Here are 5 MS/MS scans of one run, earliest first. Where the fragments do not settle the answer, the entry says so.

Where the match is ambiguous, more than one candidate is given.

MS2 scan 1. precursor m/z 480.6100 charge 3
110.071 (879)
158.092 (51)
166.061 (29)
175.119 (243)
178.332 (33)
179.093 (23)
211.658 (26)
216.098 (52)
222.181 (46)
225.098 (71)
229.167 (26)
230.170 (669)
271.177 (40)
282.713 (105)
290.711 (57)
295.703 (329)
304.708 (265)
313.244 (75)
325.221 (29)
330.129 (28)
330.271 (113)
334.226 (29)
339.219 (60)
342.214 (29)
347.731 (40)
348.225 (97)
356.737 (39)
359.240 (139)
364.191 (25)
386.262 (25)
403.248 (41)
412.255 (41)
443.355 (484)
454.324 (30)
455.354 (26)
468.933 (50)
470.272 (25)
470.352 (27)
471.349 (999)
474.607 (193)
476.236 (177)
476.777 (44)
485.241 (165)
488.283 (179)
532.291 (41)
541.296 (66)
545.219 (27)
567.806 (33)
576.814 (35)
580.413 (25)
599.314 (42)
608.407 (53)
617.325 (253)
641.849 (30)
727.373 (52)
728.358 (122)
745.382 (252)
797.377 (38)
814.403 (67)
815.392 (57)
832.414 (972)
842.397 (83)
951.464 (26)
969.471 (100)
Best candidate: K(+229.16)IHSQEEALR (60%) or (+229.16)-KIHSQEEALR (35%)
The fragments leave the site open.
Measured neutral mass: 1438.808 Da
What each peak is, taking the likeliest candidate:
110.071 (879) [imm. H]
158.092 (51) [y(1)-17]
166.061 (29) [n/a]
175.119 (243) [y(1)]
178.332 (33) [n/a]
179.093 (23) [n/a]
211.658 (26) [n/a]
216.098 (52) [internal SQ]
222.181 (46) [n/a]
225.098 (71) [internal HS]
229.167 (26) [n/a]
230.170 (669) [tag ion]
271.177 (40) [y(2)-17]
282.713 (105) [n/a]
290.711 (57) [n/a]
295.703 (329) [b(3)-18^2]
304.708 (265) [b(3)^2]
313.244 (75) [n/a]
325.221 (29) [n/a]
330.129 (28) [internal EEA]
330.271 (113) [a(1)]
334.226 (29) [n/a]
339.219 (60) [b(4)-18^2]
342.214 (29) [y(3)-17]
347.731 (40) [n/a]
348.225 (97) [b(4)^2]
356.737 (39) [n/a]
359.240 (139) [y(3)]
364.191 (25) [y(6)-18^2]
386.262 (25) [n/a]
403.248 (41) [b(5)-18^2]
412.255 (41) [b(5)^2]
443.355 (484) [a(2)]
454.324 (30) [b(2)-17]
455.354 (26) [n/a]
468.933 (50) [n/a]
470.272 (25) [y(4)-18]
470.352 (27) [n/a]
471.349 (999) [b(2)]
474.607 (193) [prec-18^3]
476.236 (177) [y(8)-18^2]
476.777 (44) [b(6)^2]
485.241 (165) [y(8)^2]
488.283 (179) [y(4)]
532.291 (41) [b(7)-18^2]
541.296 (66) [b(7)^2]
545.219 (27) [n/a]
567.806 (33) [b(8)-18^2]
576.814 (35) [b(8)^2]
580.413 (25) [a(3)]
599.314 (42) [y(5)-18]
608.407 (53) [b(3)]
617.325 (253) [y(5)]
641.849 (30) [n/a]
727.373 (52) [y(6)-18]
728.358 (122) [y(6)-17]
745.382 (252) [y(6)]
797.377 (38) [n/a]
814.403 (67) [y(7)-18]
815.392 (57) [y(7)-17]
832.414 (972) [y(7)]
842.397 (83) [n/a]
951.464 (26) [y(8)-18]
969.471 (100) [y(8)]

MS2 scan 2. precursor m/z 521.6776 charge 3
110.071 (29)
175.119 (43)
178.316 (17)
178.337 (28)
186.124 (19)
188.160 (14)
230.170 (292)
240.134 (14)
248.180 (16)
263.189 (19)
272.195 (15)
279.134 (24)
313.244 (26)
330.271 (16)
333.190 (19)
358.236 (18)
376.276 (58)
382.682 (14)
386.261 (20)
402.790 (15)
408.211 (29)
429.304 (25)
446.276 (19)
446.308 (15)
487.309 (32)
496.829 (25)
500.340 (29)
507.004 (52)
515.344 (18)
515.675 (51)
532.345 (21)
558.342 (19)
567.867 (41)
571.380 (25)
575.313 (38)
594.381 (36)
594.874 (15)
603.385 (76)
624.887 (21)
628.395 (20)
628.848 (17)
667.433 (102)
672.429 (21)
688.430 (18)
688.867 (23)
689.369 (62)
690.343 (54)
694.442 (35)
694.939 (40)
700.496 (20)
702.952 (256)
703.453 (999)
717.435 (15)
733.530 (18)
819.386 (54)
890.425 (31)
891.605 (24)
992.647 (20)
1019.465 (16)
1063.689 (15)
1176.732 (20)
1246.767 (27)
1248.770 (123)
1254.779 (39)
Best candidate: K(+229.16)AAATSAK(+229.16)K(+229.16) (85%) or (+229.16)-KAAATSAK(+229.16)K(+229.16) (15%)
The fragments leave the site open.
Backbone bonds with an ion: 8 of 8; Measured neutral mass: 1562.011 Da; Stretches of unproven order: none
What each peak is, taking the likeliest candidate:
110.071 (29) [n/a]
175.119 (43) [n/a]
178.316 (17) [n/a]
178.337 (28) [n/a]
186.124 (19) [n/a]
188.160 (14) [n/a]
230.170 (292) [tag ion]
240.134 (14) [n/a]
248.180 (16) [n/a]
263.189 (19) [n/a]
272.195 (15) [n/a]
279.134 (24) [n/a]
313.244 (26) [n/a]
330.271 (16) [a(1)]
333.190 (19) [n/a]
358.236 (18) [n/a]
376.276 (58) [y(1)]
382.682 (14) [n/a]
386.261 (20) [n/a]
402.790 (15) [y(3)^2]
408.211 (29) [n/a]
429.304 (25) [b(2)]
446.276 (19) [n/a]
446.308 (15) [y(4)^2]
487.309 (32) [n/a]
496.829 (25) [y(5)^2]
500.340 (29) [b(3)]
507.004 (52) [n/a]
515.344 (18) [n/a]
515.675 (51) [prec-18^3]
532.345 (21) [y(6)^2]
558.342 (19) [n/a]
567.867 (41) [y(7)^2]
571.380 (25) [b(4)]
575.313 (38) [n/a]
594.381 (36) [b(8)^2]
594.874 (15) [y(8)-17^2]
603.385 (76) [y(8)^2]
624.887 (21) [n/a]
628.395 (20) [n/a]
628.848 (17) [n/a]
667.433 (102) [n/a]
672.429 (21) [b(5)]
688.430 (18) [n/a]
688.867 (23) [n/a]
689.369 (62) [n/a]
690.343 (54) [n/a]
694.442 (35) [n/a]
694.939 (40) [n/a]
700.496 (20) [n/a]
702.952 (256) [n/a]
703.453 (999) [n/a]
717.435 (15) [n/a]
733.530 (18) [y(2)]
819.386 (54) [n/a]
890.425 (31) [n/a]
891.605 (24) [y(4)]
992.647 (20) [y(5)]
1019.465 (16) [n/a]
1063.689 (15) [y(6)]
1176.732 (20) [n/a]
1246.767 (27) [n/a]
1248.770 (123) [n/a]
1254.779 (39) [n/a]

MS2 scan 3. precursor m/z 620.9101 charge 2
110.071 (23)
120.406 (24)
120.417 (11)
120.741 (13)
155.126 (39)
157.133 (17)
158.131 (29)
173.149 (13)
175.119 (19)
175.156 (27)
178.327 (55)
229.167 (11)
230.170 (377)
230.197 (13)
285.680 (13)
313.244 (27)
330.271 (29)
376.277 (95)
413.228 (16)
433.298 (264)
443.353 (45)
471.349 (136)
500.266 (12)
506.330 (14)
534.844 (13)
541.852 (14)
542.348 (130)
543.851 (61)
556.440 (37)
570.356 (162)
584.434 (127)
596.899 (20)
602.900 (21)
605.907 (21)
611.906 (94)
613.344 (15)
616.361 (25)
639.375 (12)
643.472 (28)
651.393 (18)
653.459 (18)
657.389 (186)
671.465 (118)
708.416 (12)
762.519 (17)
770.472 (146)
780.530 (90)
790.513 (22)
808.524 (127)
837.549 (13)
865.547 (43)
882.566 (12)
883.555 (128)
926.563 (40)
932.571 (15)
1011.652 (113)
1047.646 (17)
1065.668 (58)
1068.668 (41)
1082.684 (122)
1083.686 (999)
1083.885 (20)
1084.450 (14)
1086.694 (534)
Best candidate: (+229.16)-KLLSHGK(+229.16) (50%) or K(+229.16)LLSHGK(+229.16) (45%)
The fragments leave the site open.
Measured neutral mass: 1239.806 Da
What each peak is, taking the likeliest candidate:
110.071 (23) [imm. H]
120.406 (24) [n/a]
120.417 (11) [n/a]
120.741 (13) [n/a]
155.126 (39) [n/a]
157.133 (17) [n/a]
158.131 (29) [n/a]
173.149 (13) [n/a]
175.119 (19) [n/a]
175.156 (27) [n/a]
178.327 (55) [n/a]
229.167 (11) [n/a]
230.170 (377) [tag ion]
230.197 (13) [n/a]
285.680 (13) [n/a]
313.244 (27) [n/a]
330.271 (29) [a(1)]
376.277 (95) [y(1)]
413.228 (16) [n/a]
433.298 (264) [y(2)]
443.353 (45) [a(2)]
471.349 (136) [b(2)]
500.266 (12) [n/a]
506.330 (14) [n/a]
534.844 (13) [n/a]
541.852 (14) [n/a]
542.348 (130) [n/a]
543.851 (61) [n/a]
556.440 (37) [a(3)]
570.356 (162) [y(3)]
584.434 (127) [b(3)]
596.899 (20) [n/a]
602.900 (21) [n/a]
605.907 (21) [n/a]
611.906 (94) [prec-18^2]
613.344 (15) [n/a]
616.361 (25) [n/a]
639.375 (12) [y(4)-18]
643.472 (28) [a(4)]
651.393 (18) [n/a]
653.459 (18) [b(4)-18]
657.389 (186) [y(4)]
671.465 (118) [b(4)]
708.416 (12) [n/a]
762.519 (17) [n/a]
770.472 (146) [y(5)]
780.530 (90) [a(5)]
790.513 (22) [b(5)-18]
808.524 (127) [b(5)]
837.549 (13) [a(6)]
865.547 (43) [b(6)]
882.566 (12) [n/a]
883.555 (128) [y(6)]
926.563 (40) [n/a]
932.571 (15) [n/a]
1011.652 (113) [n/a]
1047.646 (17) [n/a]
1065.668 (58) [n/a]
1068.668 (41) [n/a]
1082.684 (122) [n/a]
1083.686 (999) [n/a]
1083.885 (20) [n/a]
1084.450 (14) [n/a]
1086.694 (534) [n/a]

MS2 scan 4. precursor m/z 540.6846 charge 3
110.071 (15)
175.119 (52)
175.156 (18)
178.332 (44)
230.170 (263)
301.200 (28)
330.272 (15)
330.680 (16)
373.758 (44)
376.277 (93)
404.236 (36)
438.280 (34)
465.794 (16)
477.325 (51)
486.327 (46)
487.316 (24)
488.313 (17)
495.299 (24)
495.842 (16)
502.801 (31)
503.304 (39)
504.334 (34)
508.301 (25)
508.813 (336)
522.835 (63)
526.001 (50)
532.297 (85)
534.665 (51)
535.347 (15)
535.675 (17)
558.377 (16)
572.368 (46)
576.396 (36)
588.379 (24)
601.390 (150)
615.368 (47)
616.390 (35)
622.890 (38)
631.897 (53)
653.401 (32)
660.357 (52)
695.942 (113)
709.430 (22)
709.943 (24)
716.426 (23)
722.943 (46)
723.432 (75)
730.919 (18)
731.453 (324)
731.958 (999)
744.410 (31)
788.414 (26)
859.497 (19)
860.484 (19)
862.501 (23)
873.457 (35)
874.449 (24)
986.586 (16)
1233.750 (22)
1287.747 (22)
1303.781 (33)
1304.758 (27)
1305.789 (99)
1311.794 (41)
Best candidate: (+229.16)-KSGGAGK(+229.16)VTK(+229.16) (45%) or K(+229.16)SGGAGK(+229.16)VTK(+229.16) (45%) or none of these (10%)
The fragments leave the site open.
Measured neutral mass: 1619.032 Da
What each peak is, taking the likeliest candidate:
110.071 (15) [n/a]
175.119 (52) [n/a]
175.156 (18) [n/a]
178.332 (44) [n/a]
230.170 (263) [tag ion]
301.200 (28) [n/a]
330.272 (15) [a(1)]
330.680 (16) [n/a]
373.758 (44) [n/a]
376.277 (93) [y(1)]
404.236 (36) [n/a]
438.280 (34) [n/a]
465.794 (16) [n/a]
477.325 (51) [y(2)]
486.327 (46) [n/a]
487.316 (24) [n/a]
488.313 (17) [n/a]
495.299 (24) [n/a]
495.842 (16) [y(5)^2]
502.801 (31) [n/a]
503.304 (39) [n/a]
504.334 (34) [n/a]
508.301 (25) [n/a]
508.813 (336) [n/a]
522.835 (63) [b(7)^2]
526.001 (50) [n/a]
532.297 (85) [n/a]
534.665 (51) [n/a]
535.347 (15) [n/a]
535.675 (17) [n/a]
558.377 (16) [y(3)-18]
572.368 (46) [b(8)^2]
576.396 (36) [y(3)]
588.379 (24) [y(8)^2]
601.390 (150) [n/a]
615.368 (47) [n/a]
616.390 (35) [n/a]
622.890 (38) [b(9)^2]
631.897 (53) [y(9)^2]
653.401 (32) [n/a]
660.357 (52) [n/a]
695.942 (113) [n/a]
709.430 (22) [n/a]
709.943 (24) [n/a]
716.426 (23) [n/a]
722.943 (46) [n/a]
723.432 (75) [n/a]
730.919 (18) [n/a]
731.453 (324) [n/a]
731.958 (999) [n/a]
744.410 (31) [n/a]
788.414 (26) [n/a]
859.497 (19) [n/a]
860.484 (19) [n/a]
862.501 (23) [n/a]
873.457 (35) [n/a]
874.449 (24) [n/a]
986.586 (16) [n/a]
1233.750 (22) [n/a]
1287.747 (22) [n/a]
1303.781 (33) [n/a]
1304.758 (27) [n/a]
1305.789 (99) [n/a]
1311.794 (41) [n/a]

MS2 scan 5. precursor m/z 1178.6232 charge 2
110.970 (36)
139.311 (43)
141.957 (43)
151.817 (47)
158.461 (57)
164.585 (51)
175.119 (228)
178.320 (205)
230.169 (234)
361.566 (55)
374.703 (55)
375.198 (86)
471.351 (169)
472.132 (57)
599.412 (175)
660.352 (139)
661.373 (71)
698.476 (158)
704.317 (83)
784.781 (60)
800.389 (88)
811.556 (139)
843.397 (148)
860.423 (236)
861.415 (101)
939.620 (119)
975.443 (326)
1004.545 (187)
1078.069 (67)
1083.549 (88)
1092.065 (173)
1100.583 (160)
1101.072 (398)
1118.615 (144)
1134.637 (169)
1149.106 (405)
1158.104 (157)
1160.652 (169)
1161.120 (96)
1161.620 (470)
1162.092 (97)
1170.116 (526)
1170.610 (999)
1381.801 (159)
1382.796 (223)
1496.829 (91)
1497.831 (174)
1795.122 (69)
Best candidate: K(+229.16)IQVLQQQADDAEERAER (95%)
Backbone bonds with an ion: 10 of 17; Measured neutral mass: 2355.232 Da; Stretches of unproven order: K1-I2, Q7-D10, A12-E13, E14-R15, A16-E17
What each peak is:
110.970 (36) [n/a]
139.311 (43) [n/a]
141.957 (43) [n/a]
151.817 (47) [n/a]
158.461 (57) [n/a]
164.585 (51) [n/a]
175.119 (228) [y(1)]
178.320 (205) [n/a]
230.169 (234) [tag ion]
361.566 (55) [n/a]
374.703 (55) [n/a]
375.198 (86) [y(3)]
471.351 (169) [b(2)]
472.132 (57) [n/a]
599.412 (175) [b(3)]
660.352 (139) [y(5)]
661.373 (71) [n/a]
698.476 (158) [b(4)]
704.317 (83) [n/a]
784.781 (60) [n/a]
800.389 (88) [n/a]
811.556 (139) [b(5)]
843.397 (148) [y(7)-17]
860.423 (236) [y(7)]
861.415 (101) [n/a]
939.620 (119) [b(6)]
975.443 (326) [y(8)]
1004.545 (187) [n/a]
1078.069 (67) [n/a]
1083.549 (88) [n/a]
1092.065 (173) [n/a]
1100.583 (160) [n/a]
1101.072 (398) [n/a]
1118.615 (144) [n/a]
1134.637 (169) [n/a]
1149.106 (405) [n/a]
1158.104 (157) [n/a]
1160.652 (169) [n/a]
1161.120 (96) [n/a]
1161.620 (470) [n/a]
1162.092 (97) [n/a]
1170.116 (526) [prec-17^2]
1170.610 (999) [prec-17^2 M+1]
1381.801 (159) [b(10)]
1382.796 (223) [b(10) M+1]
1496.829 (91) [b(11)]
1497.831 (174) [n/a]
1795.122 (69) [n/a]

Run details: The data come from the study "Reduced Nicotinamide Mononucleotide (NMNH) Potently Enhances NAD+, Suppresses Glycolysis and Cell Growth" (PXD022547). This one is from Homo sapiens. Sample conditions: material: cultured cells. The proteins were cleaved with trypsin. Mass spectrometer Orbitrap Fusion Lumos, fragmentation HCD.